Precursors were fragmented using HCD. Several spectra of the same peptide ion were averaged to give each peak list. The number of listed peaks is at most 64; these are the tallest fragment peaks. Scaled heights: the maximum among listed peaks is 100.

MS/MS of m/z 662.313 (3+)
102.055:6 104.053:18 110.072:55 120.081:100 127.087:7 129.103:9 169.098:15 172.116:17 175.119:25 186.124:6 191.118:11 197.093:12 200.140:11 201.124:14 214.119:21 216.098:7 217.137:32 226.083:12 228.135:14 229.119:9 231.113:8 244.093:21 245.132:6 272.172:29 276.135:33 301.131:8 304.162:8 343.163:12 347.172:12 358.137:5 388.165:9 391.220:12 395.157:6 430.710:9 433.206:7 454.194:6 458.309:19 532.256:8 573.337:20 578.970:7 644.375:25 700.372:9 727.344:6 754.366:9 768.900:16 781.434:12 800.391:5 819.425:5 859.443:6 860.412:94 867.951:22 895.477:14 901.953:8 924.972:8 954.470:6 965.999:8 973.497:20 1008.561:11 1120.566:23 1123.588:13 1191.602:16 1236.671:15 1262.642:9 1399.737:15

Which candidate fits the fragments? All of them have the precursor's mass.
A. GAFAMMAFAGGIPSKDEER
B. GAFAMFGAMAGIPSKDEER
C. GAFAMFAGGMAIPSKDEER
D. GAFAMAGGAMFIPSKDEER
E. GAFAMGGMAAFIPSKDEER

GAFAMGGMAAFIPSKDEER, candidate E. The b and y ion matches total 9 for A, 9 for B, 9 for C, 10 for D and 12 for E.

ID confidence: firm
Assignments: [(102.055, "E immonium"), (104.053, "M immonium"), (120.081, "F immonium"), (175.119, "y1"), (276.135, "b3"), (304.162, "y2"), (347.172, "b4"), (430.710, "y7^2"), (433.206, "y3"), (754.366, "y14^2"), (860.412, "y7"), (973.497, "y8"), (1120.566, "y9"), (1191.602, "y10"), (1262.642, "y11")]